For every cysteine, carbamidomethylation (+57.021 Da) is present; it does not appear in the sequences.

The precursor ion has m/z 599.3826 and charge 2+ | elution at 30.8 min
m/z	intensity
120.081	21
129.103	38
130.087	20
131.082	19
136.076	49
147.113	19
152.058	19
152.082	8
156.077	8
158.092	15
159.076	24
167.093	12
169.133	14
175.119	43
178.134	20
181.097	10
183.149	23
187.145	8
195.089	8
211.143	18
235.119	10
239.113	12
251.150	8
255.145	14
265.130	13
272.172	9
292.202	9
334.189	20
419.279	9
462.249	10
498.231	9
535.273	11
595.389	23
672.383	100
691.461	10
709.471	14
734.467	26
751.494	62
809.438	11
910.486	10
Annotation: 175.119: y1 +R; 272.172: y2 +P; 751.494: y6; 211.143: b2 +IP; 158.092: y1-NH3; 255.145: y2-NH3; 734.467: y6-NH3; 292.202: b3-H2O; 183.149: a2; 334.189: internal-PVH
Top hit: IPVHPIIRPR (confidence 90%)
Modified residues: none
Molecular formula: C56H96N18O11
Calculated monoisotopic mass: 1196.7506 Da
Bond coverage: 4 of 9
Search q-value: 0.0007
From protein: PF03932 family protein CutC (cutC, B4ETN7)
Location: 52-61
Order not fixed by the main ion series: I1-P2, V3-H4, P5-R8
Probable co-eluting peptide: SAETHPLTWR (2+, m/z 599.30): 159.076: b2; 462.249: y3; 672.383: y5; 809.438: y6; 910.486: y7

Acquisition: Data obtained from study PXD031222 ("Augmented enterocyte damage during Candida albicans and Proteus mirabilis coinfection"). Species listed for the study: Candida albicans and Proteus mirabilis HI4320. Pellets were bead-beaten in SDS lysis buffer; supernatants were concentrated on C4 SPE. Proteins were reduced, alkylated, acetone-precipitated and digested with trypsin/LysC. Nano-LC on a 50 cm C18 column, positive ESI, Q Exactive HF data-dependent Top15 HCD, label-free. Sample conditions: strain: HI4320; medium: KBM cell culture medium; treatment: none (unconditioned medium); time: 5 h. The proteins had been digested by trypsin. Acquisition instrument: Q Exactive HF.